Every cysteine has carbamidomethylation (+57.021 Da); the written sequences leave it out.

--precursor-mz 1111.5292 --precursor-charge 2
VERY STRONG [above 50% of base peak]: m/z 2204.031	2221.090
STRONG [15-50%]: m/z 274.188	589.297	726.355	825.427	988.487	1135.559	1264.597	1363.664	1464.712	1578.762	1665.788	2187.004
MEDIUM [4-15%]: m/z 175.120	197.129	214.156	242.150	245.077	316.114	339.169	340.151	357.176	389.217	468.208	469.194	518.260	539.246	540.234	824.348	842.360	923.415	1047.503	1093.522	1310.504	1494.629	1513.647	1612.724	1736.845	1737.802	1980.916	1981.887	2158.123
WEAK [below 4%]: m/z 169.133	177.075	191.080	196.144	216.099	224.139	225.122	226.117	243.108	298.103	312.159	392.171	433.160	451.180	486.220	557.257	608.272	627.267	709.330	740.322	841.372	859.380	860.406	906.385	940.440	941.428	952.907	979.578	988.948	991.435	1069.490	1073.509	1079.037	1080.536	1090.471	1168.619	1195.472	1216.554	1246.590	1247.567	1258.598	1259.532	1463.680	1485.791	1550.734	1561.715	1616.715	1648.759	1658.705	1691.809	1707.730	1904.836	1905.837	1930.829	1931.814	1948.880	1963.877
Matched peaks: y1 +R at 175.120, y2 +V at 274.188, y3 +D at 389.217, y4 +E at 518.260, y5 +A at 589.297, y6 +H at 726.355, y7 +V at 825.427, y8 +Y at 988.487, y9 +F at 1135.559, y10 +E at 1264.597, y11 +V at 1363.664, y12 +T at 1464.712, y13 +N at 1578.762, y14 +S at 1665.788, y15 +A at 1736.845, y17 +DE at 1980.916, y18++ +I at 1047.503, b2 +QI at 242.150, b3 +D at 357.176, b4 +E at 486.220, b5 +A at 557.257, b8 +SNT at 859.380, b17 at 1948.880, y6-NH3 at 709.330, y10-H2O at 1246.590, y10-NH3 at 1247.567, y13-NH3 at 1561.715, y14-NH3 at 1648.759, y15-NH3++ at 860.406, y17-NH3 at 1963.877, b2-H2O at 224.139, b2-NH3 at 225.122, b3-H2O at 339.169, b3-NH3 at 340.151, b4-H2O at 468.208, b4-NH3 at 469.194, b5-H2O at 539.246, b5-NH3 at 540.234, b6-NH3 at 627.267, b7-H2O at 740.322, b8-H2O at 841.372, b8-NH3 at 842.360, b9-H2O at 940.440, b9-NH3 at 941.428, b10-H2O at 1069.490, b11-H2O at 1216.554, b14-NH3 at 1616.715, b17-H2O at 1930.829, b17-NH3 at 1931.814, a2 at 214.156, internal NT at 216.099, internal DE at 245.077, internal DEA-H2O at 298.103, internal DEA at 316.114
Putative peptide: QIDEASNTVEFYVHAEDVR
Confidence: high, 90%
Next best: none
Monoisotopic mass: 2221.0287 Da | Mass error: +6.8 ppm | Backbone bonds with an ion: 18 of 18 | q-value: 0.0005 | From protein: Mycothiol-dependent maleylpyruvate isomerase metal-binding domain-containing protein (SRIMR7_30865, A0ABY3Z9X1) | Protein positions: 94-112 | Species: Streptomyces rimosus | Stretches of unproven order: none

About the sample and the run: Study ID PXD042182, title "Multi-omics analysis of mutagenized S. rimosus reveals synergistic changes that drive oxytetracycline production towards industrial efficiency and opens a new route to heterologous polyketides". Source species: Streptomyces rimosus subsp. rimosus. The sample: material: cells. enzyme=trypsin. Mass spectrometer: Q Exactive HF. Processing: isotope clusters collapsed and converted to charge 1; other peaks left as measured.